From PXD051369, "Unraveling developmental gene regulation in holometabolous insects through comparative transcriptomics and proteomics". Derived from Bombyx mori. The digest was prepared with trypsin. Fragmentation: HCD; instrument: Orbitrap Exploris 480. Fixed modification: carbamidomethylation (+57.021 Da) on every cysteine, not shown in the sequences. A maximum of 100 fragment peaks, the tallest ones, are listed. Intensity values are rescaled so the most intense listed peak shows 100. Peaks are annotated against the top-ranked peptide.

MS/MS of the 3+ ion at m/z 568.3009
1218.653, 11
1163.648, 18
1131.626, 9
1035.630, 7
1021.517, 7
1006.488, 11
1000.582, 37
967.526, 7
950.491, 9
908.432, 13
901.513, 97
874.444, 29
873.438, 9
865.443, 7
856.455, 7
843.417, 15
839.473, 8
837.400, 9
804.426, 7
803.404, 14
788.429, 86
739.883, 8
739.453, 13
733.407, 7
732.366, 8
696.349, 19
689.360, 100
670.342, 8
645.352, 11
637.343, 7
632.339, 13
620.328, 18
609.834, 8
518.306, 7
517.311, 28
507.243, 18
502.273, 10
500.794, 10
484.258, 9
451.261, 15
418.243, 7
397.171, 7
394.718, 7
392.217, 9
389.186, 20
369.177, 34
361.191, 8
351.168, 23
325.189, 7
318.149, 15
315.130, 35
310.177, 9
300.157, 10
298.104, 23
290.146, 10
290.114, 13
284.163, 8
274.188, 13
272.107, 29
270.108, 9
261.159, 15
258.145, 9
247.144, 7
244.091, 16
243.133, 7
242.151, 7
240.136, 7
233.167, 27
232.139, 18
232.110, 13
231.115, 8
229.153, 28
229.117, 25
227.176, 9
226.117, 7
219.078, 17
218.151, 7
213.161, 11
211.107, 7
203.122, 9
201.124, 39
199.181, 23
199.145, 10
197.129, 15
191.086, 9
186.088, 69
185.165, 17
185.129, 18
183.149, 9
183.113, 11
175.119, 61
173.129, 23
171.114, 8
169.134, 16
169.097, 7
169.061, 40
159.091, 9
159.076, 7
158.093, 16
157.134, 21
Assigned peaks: y1 175.119 | y2 290.146 | y3 418.243 | y4 517.311 | y5 632.339 | y6 689.360 | y7 788.429 | y7 2+ 394.718 | y8 901.513 | y8 2+ 451.261 | y9 1000.582 | y9 2+ 500.794 | y10 1131.626 | y11 1218.653 | y11 2+ 609.834 | y12 2+ 645.352 | b2 186.088 | b3 315.130 | b2-NH3 169.061 | b3-NH3 298.104 | b4-NH3 397.171 | a2 158.093 | internal AS 159.076 | internal VA 171.114 | internal VL-CO 185.165 | internal EV-CO 201.124 | internal MV-CO 203.122 | internal EV-H2O 211.107 | internal VL 213.161 | internal EV 229.117 | internal MV 231.115 | internal VAS-H2O 240.136 | internal VAS 258.145 | internal EVA 300.157 | internal SMV 318.149 | internal VASM 389.186
Peptide candidates:
#1 ANEVASMVLVGDVKDR, probability 0.99
Mods: none
Explained intensity: 52%
Bond coverage: 14 of 15
Residues whose order the peaks leave open: A1-N2